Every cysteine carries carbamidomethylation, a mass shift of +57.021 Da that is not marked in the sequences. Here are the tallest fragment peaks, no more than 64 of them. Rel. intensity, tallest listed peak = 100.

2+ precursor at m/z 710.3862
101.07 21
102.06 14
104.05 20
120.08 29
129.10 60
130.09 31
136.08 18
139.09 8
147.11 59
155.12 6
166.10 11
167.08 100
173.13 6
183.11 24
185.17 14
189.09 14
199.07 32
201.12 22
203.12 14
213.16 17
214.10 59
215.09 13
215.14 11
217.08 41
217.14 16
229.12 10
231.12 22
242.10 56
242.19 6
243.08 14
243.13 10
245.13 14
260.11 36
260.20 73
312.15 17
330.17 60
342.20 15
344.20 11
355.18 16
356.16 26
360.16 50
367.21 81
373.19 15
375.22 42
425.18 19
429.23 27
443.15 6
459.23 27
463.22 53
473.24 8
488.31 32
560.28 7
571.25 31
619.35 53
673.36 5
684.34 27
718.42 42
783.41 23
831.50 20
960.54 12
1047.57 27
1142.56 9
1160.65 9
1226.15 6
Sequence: QMLSEIVMLDLK - firm
Mods: none; Elemental formula: C62H110N14O19S2; Calculated monoisotopic mass: 1418.7513 Da; Precursor error: +4.6 ppm; Bond coverage: 10 of 11; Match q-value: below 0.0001; Residues the ladder does not order: Q1-M2
Fragment assignments:
ion	m/z
y2	260.20
int LSE	330.17
y1-18	129.10
y1	147.11
b2-18	242.10
y5	619.35
int MLD	360.16
y3	375.22
y6	718.42
int SE	217.08
b2	260.11
y4	488.31
int SE-18	199.07
y1-17	130.09
b5-18	571.25
int SEIV	429.23
int VMLD	459.23
y9	1047.57
b6-18	684.34
b3-17	356.16
int LS-18	183.11
b7-18	783.41
int LS	201.12
int VM	231.12
a1	101.07
imm. M	104.05
y7	831.50
int LSE-18	312.15
int IV	213.16
int ML-28	217.14
b3-18	355.18
int EIV	342.20
b3	373.19
imm. E	102.06
int ML	245.13
int IV-28	185.17
b2-17	243.08
int VM-28	203.12
int SE-28	189.09
y8	960.54
int EI-28	215.14
int IVM	344.20
int EI	243.13
int LD	229.12
b10-18	1142.56
int EIVM	473.24
y2-18	242.19
int LS-28	173.13

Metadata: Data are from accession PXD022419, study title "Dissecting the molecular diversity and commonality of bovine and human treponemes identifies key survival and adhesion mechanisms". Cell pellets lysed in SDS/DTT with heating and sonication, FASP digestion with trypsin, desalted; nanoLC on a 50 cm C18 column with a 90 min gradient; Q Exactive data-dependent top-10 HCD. Sample details: material: cell pellet. Peptides were generated by digestion with trypsin. Instrument: Q Exactive.